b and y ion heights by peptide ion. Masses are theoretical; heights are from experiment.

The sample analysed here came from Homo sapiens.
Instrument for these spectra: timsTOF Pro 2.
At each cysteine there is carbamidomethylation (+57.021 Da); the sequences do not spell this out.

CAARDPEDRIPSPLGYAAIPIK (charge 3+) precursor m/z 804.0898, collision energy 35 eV
232.075	481	b2
357.250	500	y3
574.240	999	b5
748.453	438	y14++
915.362	146	b8
919.015	212	y17++
970.968	476	b18++
1027.510	410	b19++
1132.578	349	b21++

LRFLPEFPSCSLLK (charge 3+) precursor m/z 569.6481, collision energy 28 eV
378.724	360	b6++
402.718	558	y7++
417.261	74	b3
452.258	328	b7++
460.313	201	y4
476.252	314	y8++
500.784	374	b8++
530.345	603	b4
589.300	459	y10++
620.344	265	y5
707.376	402	y6
756.440	999	b6
804.428	586	y7
903.509	561	b7
951.497	290	y8
1177.592	198	y10

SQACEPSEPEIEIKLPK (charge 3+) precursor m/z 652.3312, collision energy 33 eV
244.166	822	y2
287.135	347	b3
357.250	408	y3
447.166	469	b4
533.829	673	y9++
576.208	659	b5
598.429	320	y5
690.393	911	y12++
727.471	999	y6
754.914	673	y13++
760.293	143	b7
834.929	367	y14++
870.448	313	y15++
889.336	238	b8
969.598	673	y8
1066.651	673	y9
1195.693	122	y10
1282.725	143	y11

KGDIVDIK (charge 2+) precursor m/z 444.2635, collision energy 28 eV
260.197	742	y2
301.151	393	b3
375.224	472	y3
414.235	195	b4
474.292	161	y4
513.303	280	b5
587.376	325	y5
628.330	999	b6
702.403	581	y6
741.414	270	b7
759.425	876	y7